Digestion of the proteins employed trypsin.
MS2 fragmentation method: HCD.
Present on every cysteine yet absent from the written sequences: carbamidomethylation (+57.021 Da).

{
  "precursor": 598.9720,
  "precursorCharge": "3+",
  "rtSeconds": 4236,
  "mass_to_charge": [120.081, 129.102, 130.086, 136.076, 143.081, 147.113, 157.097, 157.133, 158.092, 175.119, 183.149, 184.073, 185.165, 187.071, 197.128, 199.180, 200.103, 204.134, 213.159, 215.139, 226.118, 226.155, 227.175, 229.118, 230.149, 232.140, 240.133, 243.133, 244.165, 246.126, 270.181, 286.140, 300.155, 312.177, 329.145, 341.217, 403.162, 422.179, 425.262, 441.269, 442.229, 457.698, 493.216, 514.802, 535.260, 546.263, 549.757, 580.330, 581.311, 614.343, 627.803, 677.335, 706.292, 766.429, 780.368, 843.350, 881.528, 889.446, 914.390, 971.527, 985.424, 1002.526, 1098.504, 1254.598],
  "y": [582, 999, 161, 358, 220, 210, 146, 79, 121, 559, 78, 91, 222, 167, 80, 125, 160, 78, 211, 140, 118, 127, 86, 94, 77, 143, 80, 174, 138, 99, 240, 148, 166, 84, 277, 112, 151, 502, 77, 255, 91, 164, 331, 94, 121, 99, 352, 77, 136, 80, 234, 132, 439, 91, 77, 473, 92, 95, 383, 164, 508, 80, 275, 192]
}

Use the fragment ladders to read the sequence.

Neutral mass 1793.894 Da (precursor m/z 598.9720, 3+).

y series from the C-terminal end, starting value H2O + H+ (19.018):
y1 175.119: +156.101 = R
y2 232.140: +57.021 = G
y(n) 546.263: +314.123 = a gap that could be Q + W
y(n) 706.292: +160.029 = C(+57.02)
y(n) 843.350: +137.058 = H
y(n) 914.390: +71.040 = A
y(n) 985.424: +71.034 = A
y(n) 1098.504: +113.080 = L/I
y(n) 1254.598: +156.094 = a gap that could be R, or G + V
Mass difference, last y ion to MH+: 540.30 = an unresolved gap

For the b series, read from the N-terminus and start from a proton (1.007):
b(n) 143.081: +142.074 = maybe A + A
b(n) 200.103: +57.022 = G
b(n) 329.145: +129.042 = E
b(n) 442.229: +113.084 = L/I

Joining the ladders at b 442.229 and y 1254.598: 99.08 = V

From these steps alone: [142.074 Da]GELV[156.094 Da]LAAHC[314.123 Da]GR. Leu and Ile weigh the same, so both are written L.

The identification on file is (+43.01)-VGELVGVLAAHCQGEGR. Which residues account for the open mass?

Gap 142.074 -> (+43.01)-V (142.074)
Gap 156.094 -> GV (156.090)
Gap 314.123 -> QGE (314.123)
Whole peptide: calculated 1793.884 Da, measured 1793.894.

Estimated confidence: 0.99
Identified fragments:
mz,ion
129.10,internal VG-CO
143.08,b1+
157.10,internal VG
158.09,y1-NH3+
175.12,y1+
185.17,internal LV-CO
187.07,internal GE
200.10,b2+
213.16,internal LV
215.14,internal EL-CO
232.14,y2+
243.13,internal EL
270.18,internal LVG
300.16,internal GEL
329.15,b3+
341.22,internal GVLA
422.18,y7++
442.23,b4+
457.70,y8++
493.22,y9++
546.26,y5+
549.76,y10++
627.80,y12++
677.34,y13++
706.29,y6+
843.35,y7+
914.39,y8+
985.42,y9+
1098.50,y10+
1254.60,y12+